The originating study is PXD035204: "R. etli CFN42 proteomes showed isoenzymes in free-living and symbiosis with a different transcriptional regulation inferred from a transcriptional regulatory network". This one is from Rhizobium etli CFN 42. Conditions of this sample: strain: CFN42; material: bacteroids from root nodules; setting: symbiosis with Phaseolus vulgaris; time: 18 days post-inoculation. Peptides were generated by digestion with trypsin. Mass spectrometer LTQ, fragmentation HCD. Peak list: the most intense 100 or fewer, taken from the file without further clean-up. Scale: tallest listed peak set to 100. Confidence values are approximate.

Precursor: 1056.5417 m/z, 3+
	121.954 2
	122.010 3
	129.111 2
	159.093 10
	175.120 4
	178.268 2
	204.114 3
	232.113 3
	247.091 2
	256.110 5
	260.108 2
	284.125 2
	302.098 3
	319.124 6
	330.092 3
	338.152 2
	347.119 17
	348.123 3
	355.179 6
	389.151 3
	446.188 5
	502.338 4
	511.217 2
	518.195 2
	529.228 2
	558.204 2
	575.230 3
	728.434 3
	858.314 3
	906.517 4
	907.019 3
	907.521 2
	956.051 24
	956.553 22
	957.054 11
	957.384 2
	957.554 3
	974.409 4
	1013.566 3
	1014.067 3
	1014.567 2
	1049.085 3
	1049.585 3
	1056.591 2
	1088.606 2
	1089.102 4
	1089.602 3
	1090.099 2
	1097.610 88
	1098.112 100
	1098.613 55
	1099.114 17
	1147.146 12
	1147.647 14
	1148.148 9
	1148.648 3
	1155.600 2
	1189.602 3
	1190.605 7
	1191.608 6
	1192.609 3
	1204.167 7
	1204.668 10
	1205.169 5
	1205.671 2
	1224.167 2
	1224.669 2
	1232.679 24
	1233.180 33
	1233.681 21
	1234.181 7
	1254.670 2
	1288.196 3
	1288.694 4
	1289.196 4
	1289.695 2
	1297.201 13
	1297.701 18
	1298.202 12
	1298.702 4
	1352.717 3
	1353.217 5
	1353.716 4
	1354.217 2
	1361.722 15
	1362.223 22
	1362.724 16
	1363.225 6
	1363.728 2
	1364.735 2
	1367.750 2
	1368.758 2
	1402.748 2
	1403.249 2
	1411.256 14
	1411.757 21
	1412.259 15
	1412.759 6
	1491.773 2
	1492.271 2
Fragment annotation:
y1: 175.120
y4: 502.338
y6: 728.434
y15²⁺: 906.517
y16²⁺: 956.051
y17²⁺: 1013.566
y18²⁺: 1049.085
y19²⁺: 1097.610
y20²⁺: 1147.146
y21²⁺: 1204.167
y22²⁺: 1232.679
y23²⁺: 1297.201
y24²⁺: 1361.722
y25²⁺: 1411.256
b2: 347.119
b3: 446.188
b4: 575.230
b8: 974.409
y9-NH3: 1155.600
y10-NH3: 1254.670
y11-NH3: 1367.750
y19-H2O²⁺: 1088.606
y19-NH3²⁺: 1089.102
y22-NH3²⁺: 1224.167
y23-H2O²⁺: 1288.196
y24-H2O²⁺: 1352.717
y25-NH3²⁺: 1402.748
b7-NH3: 858.314
a2: 319.124
int C(cam)V-CO: 232.113
int C(cam)V: 260.108
int PAD: 284.125
int C(cam)VE: 389.151
int C(cam)VEE: 518.195
immonium W: 159.093
b2+i: 348.123
y15²⁺+i: 907.019
y15²⁺+2i: 907.521
y16²⁺+i: 956.553
y16²⁺+2i: 957.054
y16²⁺+3i: 957.554
y17²⁺+i: 1014.067
y17²⁺+2i: 1014.567
y18²⁺+i: 1049.585
y19-NH3²⁺+i: 1089.602
y19-NH3²⁺+2i: 1090.099
y19²⁺+i: 1098.112
y19²⁺+2i: 1098.613
y19²⁺+3i: 1099.114
y20²⁺+i: 1147.647
y20²⁺+2i: 1148.148
y20²⁺+3i: 1148.648
y21²⁺+i: 1204.668
y21²⁺+2i: 1205.169
y21²⁺+3i: 1205.671
y22-NH3²⁺+i: 1224.669
y22²⁺+i: 1233.180
y22²⁺+2i: 1233.681
y22²⁺+3i: 1234.181
y23-H2O²⁺+i: 1288.694
y23-H2O²⁺+2i: 1289.196
y23-H2O²⁺+3i: 1289.695
y23²⁺+i: 1297.701
y23²⁺+2i: 1298.202
y23²⁺+3i: 1298.702
y24-H2O²⁺+i: 1353.217
y24-H2O²⁺+2i: 1353.716
y24-H2O²⁺+3i: 1354.217
y24²⁺+i: 1362.223
y24²⁺+2i: 1362.724
y24²⁺+3i: 1363.225
y11-NH3+i: 1368.758
y25-NH3²⁺+i: 1403.249
y25²⁺+i: 1411.757
y25²⁺+2i: 1412.259
y25²⁺+3i: 1412.759
Leading candidate: WC(cam)VEEGNVPADVSLQVLVQC(cam)RPELITR (0.99)
Formula: C137H223N39O43S2
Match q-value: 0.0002
Organism: Rhizobium etli
Order not fixed by the main ion series: W1-C2, S13-R21, P22-E23, L24-T26